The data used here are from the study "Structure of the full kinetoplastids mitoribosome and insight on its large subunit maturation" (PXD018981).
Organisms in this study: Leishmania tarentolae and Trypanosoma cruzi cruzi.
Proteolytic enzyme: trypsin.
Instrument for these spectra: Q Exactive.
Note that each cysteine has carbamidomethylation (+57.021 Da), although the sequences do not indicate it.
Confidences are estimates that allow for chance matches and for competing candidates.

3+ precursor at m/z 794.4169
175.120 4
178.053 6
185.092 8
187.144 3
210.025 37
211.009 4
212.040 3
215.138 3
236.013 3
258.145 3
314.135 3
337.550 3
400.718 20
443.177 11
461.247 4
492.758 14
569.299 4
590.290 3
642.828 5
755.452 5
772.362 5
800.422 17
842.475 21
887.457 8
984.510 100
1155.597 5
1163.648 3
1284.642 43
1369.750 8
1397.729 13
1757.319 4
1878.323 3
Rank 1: SGLIDRLSPSEEIPSPLEQASR
Estimated confidence: very high
Alternative assignments: none found
Chemical formula: C101H169N29O37
Precursor mass error: +2.3 ppm
Intensity explained: 77%
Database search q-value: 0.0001
Protein: Uncharacterized protein (ECC02_006180, A0A7J6Y250)
Residues: 543-564
Organism: Trypanosoma cruzi
Order not shown by the fragments: S1-L3, I4-L7, P9-E11, P16-L17, Q19-S21
Fragment matches: 175.120 [y1+], 185.092 [SP internal], 258.145 [b3+], 314.135 [PSE internal], 400.718 [y7++], 443.177 [PSEE internal], 461.247 [y4+], 492.758 [y9++], 569.299 [b11-H2O++], 590.290 [y5+], 642.828 [b12++], 755.452 [b7+], 800.422 [y7+], 842.475 [b8+], 887.457 [y8+], 984.510 [y9+], 1155.597 [b11+], 1284.642 [b12+], 1397.729 [b13+]